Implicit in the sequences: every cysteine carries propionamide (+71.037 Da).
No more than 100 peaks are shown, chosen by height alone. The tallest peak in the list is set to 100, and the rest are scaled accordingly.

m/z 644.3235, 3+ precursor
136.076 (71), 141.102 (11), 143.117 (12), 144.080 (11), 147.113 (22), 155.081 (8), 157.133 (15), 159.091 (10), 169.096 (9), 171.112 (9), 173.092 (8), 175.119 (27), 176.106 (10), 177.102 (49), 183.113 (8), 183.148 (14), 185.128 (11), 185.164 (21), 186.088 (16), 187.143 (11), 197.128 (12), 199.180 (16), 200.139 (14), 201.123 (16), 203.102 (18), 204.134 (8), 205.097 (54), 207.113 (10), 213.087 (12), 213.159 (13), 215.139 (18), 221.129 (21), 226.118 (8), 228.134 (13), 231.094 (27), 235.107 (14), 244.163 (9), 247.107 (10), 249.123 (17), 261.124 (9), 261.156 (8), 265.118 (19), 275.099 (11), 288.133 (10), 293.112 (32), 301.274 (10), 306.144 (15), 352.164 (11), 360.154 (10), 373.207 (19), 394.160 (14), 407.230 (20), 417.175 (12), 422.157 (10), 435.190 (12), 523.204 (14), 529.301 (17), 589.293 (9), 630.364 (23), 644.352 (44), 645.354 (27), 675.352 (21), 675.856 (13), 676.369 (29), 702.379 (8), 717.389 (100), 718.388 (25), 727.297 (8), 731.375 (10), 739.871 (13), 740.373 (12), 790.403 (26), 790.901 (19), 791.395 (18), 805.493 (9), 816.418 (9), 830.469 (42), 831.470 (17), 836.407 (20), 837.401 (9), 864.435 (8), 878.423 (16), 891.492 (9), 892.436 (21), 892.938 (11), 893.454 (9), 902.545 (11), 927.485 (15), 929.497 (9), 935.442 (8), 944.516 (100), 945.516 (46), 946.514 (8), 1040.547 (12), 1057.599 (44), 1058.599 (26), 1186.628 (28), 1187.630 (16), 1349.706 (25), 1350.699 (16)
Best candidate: FGFTEYEINLSTRPEK
Probability correct: 99%
Also possible: n/a
Mods: none; Precursor mass error: +0.7 ppm; Matched intensity: 64%; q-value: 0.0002; Protein: threonine--tRNA ligase (PANT1444_LOCUS7769, A0A7S0HEY7); Location: 447-462; Neutral mass: 1929.949 Da; Residues whose order the peaks leave open: P14-E15
Fragment annotation: Imm-Y 136.076 | y1 147.113 | a2 177.102 | int(LS-H2O) 183.113 | int(IN-CO) 200.139 | int(LS) 201.123 | b2 205.097 | int(FT-CO) 221.129 | int(IN) 228.134 | int(FT) 249.123 | int(EY-CO) 265.118 | int(EY-H2O) 275.099 | int(GFT-H2O) 288.133 | int(EY) 293.112 | int(GFT) 306.144 | b3 352.164 | y3 373.207 | int(TEY) 394.160 | y7-NH3^2 407.230 | int(EYE) 422.157 | int(GFTE) 435.190 | int(TEYE) 523.204 | y4 529.301 | y5 630.364 | y11^2 675.352 | y11^2 iso1 675.856 | y6 717.389 | y6 iso1 718.388 | b6-H2O 727.297 | y12-NH3^2 731.375 | y12^2 739.871 | y12^2 iso1 740.373 | y13^2 790.403 | y13^2 iso1 790.901 | y13^2 iso2 791.395 | y7 830.469 | y7 iso1 831.470 | y15^2 892.436 | y15^2 iso1 892.938 | y8-NH3 927.485 | y8 944.516 | y8 iso1 945.516 | y8 iso2 946.514 | y9 1057.599 | y9 iso1 1058.599 | y10 1186.628 | y10 iso1 1187.630 | y11 1349.706 | y11 iso1 1350.699

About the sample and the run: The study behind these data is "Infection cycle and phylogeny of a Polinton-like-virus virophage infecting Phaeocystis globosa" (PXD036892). Conditions of this sample: method: Q Exactive HF. Peptides were generated by digestion with trypsin. Fragmentation: HCD.